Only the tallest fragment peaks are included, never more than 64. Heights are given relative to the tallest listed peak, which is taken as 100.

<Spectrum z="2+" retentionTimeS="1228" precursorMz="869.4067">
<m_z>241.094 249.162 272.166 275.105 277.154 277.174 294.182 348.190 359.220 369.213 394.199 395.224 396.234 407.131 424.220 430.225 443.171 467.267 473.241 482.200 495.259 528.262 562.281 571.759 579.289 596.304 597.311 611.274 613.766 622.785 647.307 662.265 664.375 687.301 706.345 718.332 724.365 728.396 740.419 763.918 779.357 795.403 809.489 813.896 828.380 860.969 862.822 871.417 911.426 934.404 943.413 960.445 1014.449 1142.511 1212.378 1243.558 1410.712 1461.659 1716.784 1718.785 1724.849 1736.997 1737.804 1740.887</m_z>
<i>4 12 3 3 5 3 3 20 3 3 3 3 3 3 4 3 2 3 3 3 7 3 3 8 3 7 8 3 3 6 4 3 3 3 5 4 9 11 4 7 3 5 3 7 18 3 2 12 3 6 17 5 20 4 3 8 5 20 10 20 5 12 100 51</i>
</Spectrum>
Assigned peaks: 249.162 a2, 277.154 b2, 294.182 y2, 348.190 b3, 395.224 y3, 467.267 a4, 495.259 b4, 571.759 y10²⁺, 596.304 b5, 613.766 y11-NH3²⁺, 687.301 y12-NH3²⁺, 724.365 b6, 779.357 y14-NH3²⁺, 795.403 b7, 828.380 y7, 943.413 y8, 1014.449 y9, 1142.511 y10, 1243.558 y11, 1461.659 y13, 1737.804 p
Top candidate: YLAFTQADGNDFTFK
Conf.: firm, 99%
Mods: none; Chemical formula: C81H112N18O25; Precursor error: -3.3 ppm; Share of listed intensity explained: 52%; Taxon: Akkermansia muciniphila; Observed mass: 1736.799 Da; Specificity: one end was not made by the enzyme

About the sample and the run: Sample organism: Akkermansia muciniphila ATCC BAA-835. Conditions of this sample: strain: ATCC BAA-835; treatment: monoculture; medium: BHI base medium; material: cell pellet; time: 24 h. The proteins underwent trypsin digestion. Data acquired on timsTOF Pro.